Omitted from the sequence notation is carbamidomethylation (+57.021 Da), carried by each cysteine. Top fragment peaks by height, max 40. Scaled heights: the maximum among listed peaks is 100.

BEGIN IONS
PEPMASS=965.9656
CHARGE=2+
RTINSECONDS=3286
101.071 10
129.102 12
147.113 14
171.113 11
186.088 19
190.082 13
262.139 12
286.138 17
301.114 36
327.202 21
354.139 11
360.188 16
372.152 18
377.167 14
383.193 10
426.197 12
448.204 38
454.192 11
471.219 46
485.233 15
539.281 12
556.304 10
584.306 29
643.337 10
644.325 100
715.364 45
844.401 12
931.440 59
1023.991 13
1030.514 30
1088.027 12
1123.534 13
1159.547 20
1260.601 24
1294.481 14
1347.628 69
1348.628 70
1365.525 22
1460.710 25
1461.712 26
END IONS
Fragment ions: 147.113 [y1+] | 262.139 [y2+] | 377.167 [y3+] | 448.204 [y4+] | 644.325 [y6+] | 715.364 [y7+] | 844.401 [y8+] | 931.440 [y9+] | 1030.514 [y10+] | 1159.547 [y11+] | 1260.601 [y12+] | 1347.628 [y13+] | 1460.710 [y14+] | 171.113 [b2+] | 286.138 [b3+] | 471.219 [b5+] | 584.306 [b6+] | 129.102 [y1-H2O+] | 454.192 [b5-NH3+] | 186.088 [int GQ] | 301.114 [int DGQ] | 372.152 [int ADGQ] | 383.193 [int PVAN[+0.9840]] | 101.071 [immonium Q] | 1348.628 [y13+ iso1] | 1461.712 [y14+ iso1]
Call: VADGQISTEVSEAPVAN[+0.9840]DK
Estimated confidence: firm
Modifications: deamidation on N17
Elemental formula: C80H131N21O34
Precursor error: -0.0 ppm
Backbone bonds with an ion: 15 of 18
Protein: Sodium- and chloride-dependent GABA transporter 1 (SLC6A1, P30531)
Protein positions: 8-26
Observed mass: 1929.917 Da

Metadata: Organism of origin: Homo sapiens. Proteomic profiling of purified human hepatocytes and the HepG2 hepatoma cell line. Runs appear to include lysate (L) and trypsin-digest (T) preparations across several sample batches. Experimental condition: method: Q Exactive, LC-MS/MS. Digest: trypsin. Fragmentation technique: HCD.